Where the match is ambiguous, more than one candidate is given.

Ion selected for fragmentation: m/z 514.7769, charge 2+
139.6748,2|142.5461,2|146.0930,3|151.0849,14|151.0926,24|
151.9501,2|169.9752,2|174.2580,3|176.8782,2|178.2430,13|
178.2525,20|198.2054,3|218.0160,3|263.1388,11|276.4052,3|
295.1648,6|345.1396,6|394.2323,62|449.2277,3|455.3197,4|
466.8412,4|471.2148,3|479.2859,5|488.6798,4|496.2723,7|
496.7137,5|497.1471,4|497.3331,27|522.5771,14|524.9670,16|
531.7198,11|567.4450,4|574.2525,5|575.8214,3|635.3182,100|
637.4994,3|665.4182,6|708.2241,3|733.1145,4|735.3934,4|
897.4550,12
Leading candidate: VYPAGFVYI (high)
Precursor mass error: +1.3 ppm
Matched intensity: 44%
Cleavages seen: 4 of 8
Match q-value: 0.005
Source protein: Dol-P-Man:Man(5)GlcNAc(2)-PP-Dol alpha-1,3-mannosyltransferase (ALG3, Q92685)
Location: 99-107
Species: Homo sapiens
Order taken from the database: V1-Y2, P3-F6
Peaks accounted for:
b2 263.1388
y2 295.1648
y3 394.2323
b6 635.3182
b8 897.4550

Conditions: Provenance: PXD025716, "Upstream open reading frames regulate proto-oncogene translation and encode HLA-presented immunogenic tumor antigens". Sample from Homo sapiens. Conditions of this sample: material: CD34-enriched hematopoietic progenitor cells from mobilized blood; clinical group: benign (no hematological malignancy); extract: HLA class I peptides (W6/32 immunoaffinity); method: nano-LC-MS/MS, Orbitrap Fusion Lumos, CID, positive. Enzyme: none (no digestion step). Fragmentation method: CID.